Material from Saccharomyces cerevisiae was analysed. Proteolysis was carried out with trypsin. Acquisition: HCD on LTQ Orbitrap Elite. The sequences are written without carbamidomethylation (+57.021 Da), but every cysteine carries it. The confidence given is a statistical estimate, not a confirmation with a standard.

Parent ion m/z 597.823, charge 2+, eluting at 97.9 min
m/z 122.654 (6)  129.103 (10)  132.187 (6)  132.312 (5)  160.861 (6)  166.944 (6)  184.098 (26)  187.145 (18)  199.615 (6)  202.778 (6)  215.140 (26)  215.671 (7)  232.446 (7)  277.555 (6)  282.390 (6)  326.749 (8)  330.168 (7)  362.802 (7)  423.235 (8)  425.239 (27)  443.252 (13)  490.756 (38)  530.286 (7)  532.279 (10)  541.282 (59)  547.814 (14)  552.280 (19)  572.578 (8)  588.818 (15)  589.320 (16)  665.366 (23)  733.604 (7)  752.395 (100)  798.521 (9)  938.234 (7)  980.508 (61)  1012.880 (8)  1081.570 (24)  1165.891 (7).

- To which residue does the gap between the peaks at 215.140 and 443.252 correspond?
  A residue mass of 228.111, that of lysine (K) with succinylation, matches the observed gap of 228.112.

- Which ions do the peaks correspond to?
  423.24 y(3), 552.28 y(4), 665.37 y(5), 752.40 y(6), 980.51 y(7), 490.76 y(7)++, 541.28 y(8)++, 215.14 b(2), 443.25 b(3), 530.29 b(4), 532.28 y(8)-H2O++, 425.24 b(3)-H2O, 187.15 a(2), 588.82 prec-H2O++, 330.17 int TK(succ), 589.32 prec-H2O++ isotope

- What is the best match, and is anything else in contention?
    ITK(succ)SLETFR (confidence 99%)

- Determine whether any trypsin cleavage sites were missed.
  None present.

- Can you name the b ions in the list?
  b2, b3 and b4.